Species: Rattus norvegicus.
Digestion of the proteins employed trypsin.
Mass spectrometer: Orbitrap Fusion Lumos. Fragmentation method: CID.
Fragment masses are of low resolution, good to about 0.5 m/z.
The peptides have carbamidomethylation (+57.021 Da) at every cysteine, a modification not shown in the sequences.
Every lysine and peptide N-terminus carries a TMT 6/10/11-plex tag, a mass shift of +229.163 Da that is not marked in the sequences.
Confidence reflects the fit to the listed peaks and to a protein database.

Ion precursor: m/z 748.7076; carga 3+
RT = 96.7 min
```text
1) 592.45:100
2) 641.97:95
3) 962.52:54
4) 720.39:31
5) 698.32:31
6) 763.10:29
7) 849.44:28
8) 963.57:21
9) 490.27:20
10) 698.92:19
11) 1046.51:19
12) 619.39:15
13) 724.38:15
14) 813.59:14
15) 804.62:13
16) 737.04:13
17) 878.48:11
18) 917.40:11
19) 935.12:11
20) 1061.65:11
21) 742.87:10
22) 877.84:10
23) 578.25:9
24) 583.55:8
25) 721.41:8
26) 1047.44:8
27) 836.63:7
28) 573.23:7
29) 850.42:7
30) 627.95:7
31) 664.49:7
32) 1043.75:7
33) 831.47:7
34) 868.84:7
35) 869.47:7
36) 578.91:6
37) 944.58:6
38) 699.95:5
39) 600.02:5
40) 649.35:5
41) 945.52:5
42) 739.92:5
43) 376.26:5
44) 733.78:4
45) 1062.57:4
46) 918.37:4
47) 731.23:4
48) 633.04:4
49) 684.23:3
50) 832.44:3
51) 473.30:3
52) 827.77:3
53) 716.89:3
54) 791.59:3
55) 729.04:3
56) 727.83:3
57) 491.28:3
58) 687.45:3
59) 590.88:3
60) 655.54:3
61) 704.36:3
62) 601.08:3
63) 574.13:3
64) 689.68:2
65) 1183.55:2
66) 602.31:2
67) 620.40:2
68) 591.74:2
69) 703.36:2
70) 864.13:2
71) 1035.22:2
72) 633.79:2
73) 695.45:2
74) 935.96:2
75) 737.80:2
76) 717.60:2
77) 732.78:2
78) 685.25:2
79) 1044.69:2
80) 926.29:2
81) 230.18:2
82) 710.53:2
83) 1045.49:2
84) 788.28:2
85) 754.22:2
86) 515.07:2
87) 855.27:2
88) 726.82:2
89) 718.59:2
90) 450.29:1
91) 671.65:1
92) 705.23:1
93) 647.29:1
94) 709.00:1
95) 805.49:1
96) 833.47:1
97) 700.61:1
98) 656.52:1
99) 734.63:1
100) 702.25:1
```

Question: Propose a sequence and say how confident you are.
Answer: NNDNTEEHVLETENK (prob. 99%)

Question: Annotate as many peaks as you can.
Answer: {"376.26": "y1", "473.30": "y2-NH3", "490.27": "y2", "491.28": "y2+i", "573.23": "b3", "574.13": "b3+i", "583.55": "b8-H2O^2 or b8-NH3^2", "592.45": "b8^2", "600.02": "y8^2", "619.39": "y3", "620.40": "y3+i", "641.97": "b9^2", "664.49": "y9^2", "687.45": "b4", "698.32": "b10^2", "703.36": "y4-NH3", "720.39": "y4", "721.41": "y4+i", "729.04": "y10^2", "742.87": "precursor-H2O^3", "763.10": "b11^2", "804.62": "b12-H2O^2", "813.59": "b12^2", "831.47": "y5-H2O", "849.44": "y5", "850.42": "y5+i", "877.84": "b13^2", "917.40": "b6", "918.37": "b6+i", "935.12": "b14^2", "944.58": "y6-H2O", "962.52": "y6", "963.57": "y6+i", "1046.51": "b7", "1047.44": "b7+i", "1061.65": "y7", "1062.57": "y7+i", "1183.55": "b8"}

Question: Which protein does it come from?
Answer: B-cell receptor-associated protein (Bcap29, Q5XIU4), residues 164 to 178.

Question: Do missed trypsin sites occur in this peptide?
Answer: No, none.